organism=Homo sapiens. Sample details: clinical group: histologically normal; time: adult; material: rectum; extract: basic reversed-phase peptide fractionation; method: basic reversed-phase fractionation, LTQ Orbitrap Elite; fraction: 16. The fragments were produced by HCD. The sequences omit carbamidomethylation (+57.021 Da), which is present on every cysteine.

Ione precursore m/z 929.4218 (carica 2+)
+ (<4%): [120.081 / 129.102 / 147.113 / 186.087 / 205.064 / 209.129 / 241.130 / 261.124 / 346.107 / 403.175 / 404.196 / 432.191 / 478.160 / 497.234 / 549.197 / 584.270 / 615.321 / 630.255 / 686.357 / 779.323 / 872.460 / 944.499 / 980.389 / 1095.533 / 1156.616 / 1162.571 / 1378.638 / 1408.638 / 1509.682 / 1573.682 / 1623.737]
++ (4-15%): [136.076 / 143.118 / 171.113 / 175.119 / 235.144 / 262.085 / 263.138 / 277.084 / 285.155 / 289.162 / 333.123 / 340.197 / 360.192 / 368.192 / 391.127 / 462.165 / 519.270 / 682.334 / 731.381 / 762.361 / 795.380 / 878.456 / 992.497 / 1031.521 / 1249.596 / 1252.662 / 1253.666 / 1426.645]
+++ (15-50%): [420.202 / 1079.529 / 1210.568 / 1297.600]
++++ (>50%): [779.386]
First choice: VAGGM(+15.99)ESMSNVPYVMNR, probability 99%
Modified residues: oxidation on M5
Precursor mass error: +3.8 ppm
Bonds covered: 14 of 16
Measured neutral mass: 1856.829 Da
Order taken from the database: V1-A2
Assignments: y6 at 779.386, y9 at 1079.529, y11 at 1297.600, y10 at 1210.568, y3 at 420.202, y1 at 175.119, y12 at 1426.645, y8 at 992.497, y7 at 878.456, y2 at 289.162, y4 at 519.270, internal MSN at 333.123, y6-NH3 at 762.361, internal GGM(+15.99) at 262.085, a2 at 143.118, internal YV at 263.138, b4 at 285.155, internal M(+15.99)E at 277.084, internal GGM(+15.99)E at 391.127, internal YV-CO at 235.144, imm Y at 136.076, b5-CH4SO at 368.192, y5 at 682.334, internal VPY at 360.192, b2 at 171.113, internal AGG at 186.087, b5 at 432.191, internal PY at 261.124, b6-CH4SO at 497.234, b7-H2O at 630.255, y13-CH4SO at 1509.682, y12-H2O at 1408.638, b10 at 980.389, internal GM(+15.99) at 205.064, y3-NH3 at 403.175, b7-CH4SO at 584.270, a5 at 404.196, y13 at 1573.682